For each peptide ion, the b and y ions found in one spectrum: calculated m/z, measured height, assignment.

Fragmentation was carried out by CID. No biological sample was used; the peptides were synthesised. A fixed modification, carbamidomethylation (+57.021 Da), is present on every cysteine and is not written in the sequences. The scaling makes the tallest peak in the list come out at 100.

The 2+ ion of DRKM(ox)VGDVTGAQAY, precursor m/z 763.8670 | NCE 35
253.118: 1 (y2)
272.135: 7 (b2)
381.177: 7 (y3)
400.230: 6 (b3)
409.695: 2 (b7^2+)
452.214: 2 (y4)
459.229: 2 (b8^2+)
509.235: 9 (y5)
509.753: 9 (b9^2+)
538.264: 8 (b10^2+)
547.266: 13 (b4)
573.782: 14 (b11^2+)
610.283: 17 (y6)
637.812: 83 (b12^2+)
646.334: 19 (b5)
673.330: 100 (b13^2+)
703.356: 10 (b6)
706.354: 89 (y13^2+)
709.352: 32 (y7)
818.383: 62 (b7)
824.378: 1 (y8)
881.400: 5 (y9)
917.451: 42 (b8)
980.468: 4 (y10)
1018.499: 20 (b9)
1075.520: 13 (b10)
1127.504: 2 (y11)
1146.557: 42 (b11)
1255.599: 5 (y12)
1274.616: 4 (b12)
1345.653: 1 (b13)

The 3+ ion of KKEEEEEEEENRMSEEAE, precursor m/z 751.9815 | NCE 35
219.098: 3 (y2)
257.197: 1 (b2)
258.145: 1 (b4^2+)
322.666: 1 (b5^2+)
348.140: 2 (y3)
386.240: 1 (b3)
387.187: 1 (b6^2+)
451.709: 1 (b7^2+)
477.183: 2 (y4)
483.203: 1 (y8^2+)
515.282: 1 (b4)
516.230: 2 (b8^2+)
564.215: 2 (y5)
580.751: 2 (b9^2+)
612.246: 1 (y10^2+)
644.325: 2 (b5)
645.273: 5 (b10^2+)
676.767: 2 (y11^2+)
695.255: 3 (y6)
702.294: 3 (b11^2+)
741.288: 1 (y12^2+)
773.368: 1 (b6)
780.345: 13 (b12^2+)
845.865: 24 (b13^2+)
851.356: 2 (y7)
870.331: 1 (y14^2+)
889.381: 23 (b14^2+)
902.410: 2 (b7)
953.902: 42 (b15^2+)
965.399: 4 (y8)
999.374: 1 (y16^2+)
1018.423: 100 (b16^2+)
1031.453: 6 (b8)
1053.942: 96 (b17^2+)
1063.421: 3 (y17^2+)
1094.442: 2 (y9)
1160.495: 1 (b9)
1223.484: 1 (y10)
1289.538: 1 (b10)
1352.527: 1 (y11)
1481.570: 1 (y12)

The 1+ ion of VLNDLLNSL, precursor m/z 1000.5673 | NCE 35
327.203: 2 (b3)
333.177: 1 (y3)
442.230: 13 (b4)
446.261: 3 (y4)
555.314: 47 (b5)
559.345: 6 (y5)
668.398: 71 (b6)
674.372: 5 (y6)
782.441: 58 (b7)
788.415: 15 (y7)
869.473: 100 (b8)
901.499: 1 (y8)

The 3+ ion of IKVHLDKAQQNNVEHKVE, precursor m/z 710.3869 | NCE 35
242.186: 8 (b2)
247.129: 4 (y2)
296.202: 1 (b5^2+)
321.166: 1 (y5^2+)
341.255: 10 (b3)
375.224: 8 (y3)
417.763: 1 (b7^2+)
453.282: 1 (b8^2+)
478.314: 9 (b4)
512.283: 14 (y4)
517.311: 4 (b9^2+)
581.341: 15 (b10^2+)
591.398: 11 (b5)
612.802: 3 (y10^2+)
638.362: 18 (b11^2+)
641.325: 8 (y5)
648.321: 10 (y11^2+)
695.383: 13 (b12^2+)
712.368: 1 (y12^2+)
740.394: 5 (y6)
744.918: 11 (b13^2+)
769.882: 16 (y13^2+)
809.439: 13 (b14^2+)
826.424: 30 (y14^2+)
834.520: 4 (b7)
854.437: 9 (y7)
877.968: 24 (b15^2+)
894.953: 75 (y15^2+)
905.557: 3 (b8)
942.016: 30 (b16^2+)
944.487: 100 (y16^2+)
968.480: 5 (y8)
991.550: 14 (b17^2+)
1008.535: 2 (y17^2+)
1033.615: 4 (b9)
1096.538: 2 (y9)
1161.674: 2 (b10)
1224.597: 1 (y10)
1275.717: 1 (b11)
1295.634: 1 (y11)
1423.729: 2 (y12)
1488.828: 1 (b13)
1538.756: 1 (y13)
1617.871: 1 (b14)
1651.840: 1 (y14)

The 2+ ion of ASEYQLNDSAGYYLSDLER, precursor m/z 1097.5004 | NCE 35
417.246: 9 (y3)
451.182: 3 (b4)
532.273: 11 (y4)
558.272: 1 (y9^2+)
579.241: 6 (b5)
593.791: 1 (y10^2+)
619.305: 43 (y5)
692.325: 12 (b6)
732.389: 50 (y6)
806.368: 7 (b7)
808.384: 1 (y14^2+)
895.452: 100 (y7)
921.395: 14 (b8)
1008.427: 8 (b9)
1018.466: 5 (y17^2+)
1058.515: 22 (y8)
1061.982: 11 (y18^2+)
1115.537: 89 (y9)
1136.485: 6 (b11)
1186.574: 36 (y10)
1273.606: 43 (y11)
1299.549: 26 (b12)
1388.633: 36 (y12)
1462.612: 15 (b13)
1502.676: 58 (y13)
1575.696: 20 (b14)
1615.760: 36 (y14)
1662.728: 5 (b15)
1743.818: 7 (y15)
1777.755: 4 (b16)
1890.839: 3 (b17)
1906.882: 1 (y16)

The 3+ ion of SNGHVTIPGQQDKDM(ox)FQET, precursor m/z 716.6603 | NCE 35
202.082: 1 (b2)
248.119: 1 (b5^2+)
249.108: 3 (y2)
259.104: 1 (b3)
355.185: 1 (b7^2+)
377.167: 3 (y3)
396.163: 1 (b4)
403.711: 1 (b8^2+)
432.222: 1 (b9^2+)
495.231: 4 (b5)
496.251: 5 (b10^2+)
515.213: 3 (y8^2+)
524.235: 3 (y4)
560.281: 6 (b11^2+)
579.243: 3 (y9^2+)
596.279: 6 (b6)
617.794: 3 (b12^2+)
643.272: 9 (y10^2+)
671.271: 25 (y5)
671.783: 8 (y11^2+)
681.842: 7 (b13^2+)
709.363: 17 (b7)
720.309: 1 (y12^2+)
739.355: 5 (b14^2+)
776.851: 1 (y13^2+)
786.297: 3 (y6)
806.416: 1 (b8)
812.873: 28 (b15^2+)
827.375: 2 (y14^2+)
863.437: 3 (b9)
886.407: 38 (b16^2+)
914.392: 3 (y7)
945.439: 1 (y16^2+)
950.436: 100 (b17^2+)
973.949: 1 (y17^2+)
991.496: 4 (b10)
1014.958: 35 (b18^2+)
1029.419: 2 (y8)
1119.554: 1 (b11)
1157.478: 2 (y9)
1234.581: 1 (b12)
1285.536: 1 (y10)
1342.558: 1 (y11)
1362.676: 1 (b13)
1477.703: 1 (b14)

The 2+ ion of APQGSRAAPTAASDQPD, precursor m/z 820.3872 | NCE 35
231.098: 6 (y2)
297.156: 1 (b3)
354.177: 2 (b4)
359.156: 2 (y3)
370.196: 1 (b8^2+)
469.246: 1 (b10^2+)
474.183: 7 (y4)
540.283: 4 (b12^2+)
561.215: 8 (y5)
597.310: 5 (b6)
600.286: 5 (y12^2+)
632.252: 10 (y6)
641.313: 7 (b14^2+)
668.347: 2 (b7)
672.313: 3 (y14^2+)
703.289: 5 (y7)
705.342: 100 (b15^2+)
736.342: 5 (y15^2+)
739.385: 33 (b8)
753.868: 35 (b16^2+)
784.869: 12 (y16^2+)
804.337: 5 (y8)
836.437: 5 (b9)
901.390: 22 (y9)
937.485: 2 (b10)
972.427: 2 (y10)
1008.522: 13 (b11)
1079.559: 19 (b12)
1166.591: 14 (b13)
1199.565: 1 (y12)
1281.618: 40 (b14)
1343.619: 1 (y14)
1409.677: 56 (b15)
1471.677: 1 (y15)